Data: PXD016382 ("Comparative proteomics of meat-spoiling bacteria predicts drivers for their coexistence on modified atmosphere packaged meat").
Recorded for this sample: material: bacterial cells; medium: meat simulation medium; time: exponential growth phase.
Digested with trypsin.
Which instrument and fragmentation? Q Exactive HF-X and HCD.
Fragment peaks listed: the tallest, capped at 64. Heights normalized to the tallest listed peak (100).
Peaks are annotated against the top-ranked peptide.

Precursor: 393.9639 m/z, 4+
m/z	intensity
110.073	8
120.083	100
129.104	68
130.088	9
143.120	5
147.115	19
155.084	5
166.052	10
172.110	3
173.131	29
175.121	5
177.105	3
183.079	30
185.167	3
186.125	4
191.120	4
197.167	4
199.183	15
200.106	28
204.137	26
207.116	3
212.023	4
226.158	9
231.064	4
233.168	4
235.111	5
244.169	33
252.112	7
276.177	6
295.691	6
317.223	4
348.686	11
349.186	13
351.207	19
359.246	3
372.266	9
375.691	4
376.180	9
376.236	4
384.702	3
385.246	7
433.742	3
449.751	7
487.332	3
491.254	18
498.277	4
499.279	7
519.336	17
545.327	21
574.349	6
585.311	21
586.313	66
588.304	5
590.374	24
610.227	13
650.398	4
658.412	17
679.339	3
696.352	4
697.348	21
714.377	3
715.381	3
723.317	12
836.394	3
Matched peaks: y1 147.115 | y2 244.169 | y3 372.266 | y4 519.336 | y5 590.374 | y5^2 295.691 | b8 836.394 | y1-H2O 129.104 | y1-NH3 130.088 | y2-H2O 226.158 | a2 199.183 | immonium H 110.073 | immonium F 120.083
Ranking:
#1 LINHADDGFAFKPK: 90%
Modified residues: none
Elemental formula: C73H109N19O20
Calculated mass: 1571.8096 Da
Share of listed intensity explained: 39%
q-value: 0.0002
Taxon: Leuconostoc gasicomitatum
Measured neutral mass: 1571.826 Da
Order not fixed by the main ion series: L1-G8